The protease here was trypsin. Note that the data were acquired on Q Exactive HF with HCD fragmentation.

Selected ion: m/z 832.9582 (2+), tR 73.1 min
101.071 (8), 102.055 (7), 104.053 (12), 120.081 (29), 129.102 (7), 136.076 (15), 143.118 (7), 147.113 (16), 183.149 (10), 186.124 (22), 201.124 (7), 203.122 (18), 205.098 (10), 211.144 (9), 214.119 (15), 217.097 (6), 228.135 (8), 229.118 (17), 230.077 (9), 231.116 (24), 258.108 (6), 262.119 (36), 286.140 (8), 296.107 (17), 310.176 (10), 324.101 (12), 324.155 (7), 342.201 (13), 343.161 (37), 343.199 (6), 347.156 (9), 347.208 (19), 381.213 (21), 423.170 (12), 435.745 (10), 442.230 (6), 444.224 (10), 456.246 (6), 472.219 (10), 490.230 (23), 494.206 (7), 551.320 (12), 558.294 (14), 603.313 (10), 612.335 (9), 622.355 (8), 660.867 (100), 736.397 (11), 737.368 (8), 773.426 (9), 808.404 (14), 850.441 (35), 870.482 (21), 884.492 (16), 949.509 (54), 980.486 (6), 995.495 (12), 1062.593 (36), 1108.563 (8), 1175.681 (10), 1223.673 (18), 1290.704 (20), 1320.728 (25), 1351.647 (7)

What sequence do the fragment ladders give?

The precursor is at m/z 832.9582, its charge is 2+, and its neutral mass is 1663.902 Da.

Starting from water plus a proton (19.018), the y series reads from the C-terminus:
y1 147.113: +128.095 = K
y2 310.176: +163.063 = Y
y3 381.213: +71.037 = A
y5 551.320: +170.107 = perhaps A + V, or G + L/I (order unknown)
y6 622.355: +71.035 = A
y7 736.397: +114.042 = N
y8 850.441: +114.044 = N
y9 949.509: +99.068 = V
y10 1062.593: +113.084 = L/I
y11 1175.681: +113.088 = L/I
y12 1290.704: +115.023 = D
Step from the last y ion to MH+: 374.21 = a stretch of undetermined residues

b fragments, read from the N-terminus, starting with one proton (1.007):
b2 205.098: +204.091 = perhaps F + G (order unknown)
b3 262.119: +57.021 = G
b5 490.230: +228.111 = perhaps D + L/I, or E + V, or M + P (order unknown)
b6 603.313: +113.083 = L/I

Across the two ladders, b 262.119 to the complement of y 1290.704: 113.09 = L/I

These steps get as far as (204.091 Da)GLDLLVNNA(170.107 Da)AYK, leaving the gaps open. Mass does not tell L from I, so L stands for either.

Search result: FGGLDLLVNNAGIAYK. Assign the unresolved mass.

204.091: FG, 204.090 by calculation
170.107: GI, 170.106 by calculation
The whole peptide comes to 1663.893 Da, against 1663.902 measured.

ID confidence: high
Identified fragments: 147.113 = y1; 310.176 = y2; 381.213 = y3; 551.320 = y5; 622.355 = y6; 736.397 = y7; 850.441 = y8; 949.509 = y9; 1062.593 = y10; 1175.681 = y11; 1290.704 = y12; 205.098 = b2; 262.119 = b3; 490.230 = b5; 603.313 = b6; 129.102 = y1-H2O; 472.219 = b5-H2O; 228.135 = internal-GGL; 286.140 = internal-GLD; 342.201 = internal-LDL; 343.161 = internal-GGLD; 120.081 = Imm-F; 136.076 = Imm-Y